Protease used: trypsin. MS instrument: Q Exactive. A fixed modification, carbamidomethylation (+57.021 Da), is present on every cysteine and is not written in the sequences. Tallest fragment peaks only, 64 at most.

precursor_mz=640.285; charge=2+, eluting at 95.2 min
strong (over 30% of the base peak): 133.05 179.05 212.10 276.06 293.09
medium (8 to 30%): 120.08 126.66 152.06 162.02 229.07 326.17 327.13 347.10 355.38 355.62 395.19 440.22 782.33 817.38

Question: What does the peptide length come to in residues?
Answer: Residue count: 11.

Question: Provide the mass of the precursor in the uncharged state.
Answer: The neutral mass is 1278.555 Da, from (m/z − 1.00728) × 2.

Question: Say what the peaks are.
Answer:
- 179.05: y(1)
- 293.09: y(2)
- 212.10: b(2)
- 276.06: y(2)-NH3
- 817.38: b(7)
- 440.22: b(4)
- 120.08: imm. F
- 327.13: b(3)
- 347.10: y(3)-NH3

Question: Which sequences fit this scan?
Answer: NPDIFTEVANC [high, 99%]